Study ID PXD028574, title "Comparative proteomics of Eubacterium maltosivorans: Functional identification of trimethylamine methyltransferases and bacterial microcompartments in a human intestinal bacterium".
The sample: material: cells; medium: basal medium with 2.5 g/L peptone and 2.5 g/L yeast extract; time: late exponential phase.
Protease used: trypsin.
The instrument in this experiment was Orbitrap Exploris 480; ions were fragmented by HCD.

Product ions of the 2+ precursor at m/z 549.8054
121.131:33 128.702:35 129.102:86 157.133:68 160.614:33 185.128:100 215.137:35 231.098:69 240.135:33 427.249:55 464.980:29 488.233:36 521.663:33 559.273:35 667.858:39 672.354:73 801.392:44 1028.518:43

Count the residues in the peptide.
Peptide length = 10 residues.

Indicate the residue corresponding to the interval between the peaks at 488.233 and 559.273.
The gap equals 71.040 and corresponds to alanine (A), which has a residue mass of 71.037.

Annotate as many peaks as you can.
y(2) = 231.098, y(4) = 488.233, y(5) = 559.273, y(6) = 672.354, y(7) = 801.392, b(2) = 185.128, b(4) = 427.249, a(2) = 157.133

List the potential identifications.
1) LALELAEKPD	99%

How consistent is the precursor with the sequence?
Referenced to the computed m/z of 549.8057, the error is -0.5 ppm.

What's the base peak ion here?
Peak m/z 185.128 -> b(2): the first 2 residues (LA), charge 1+.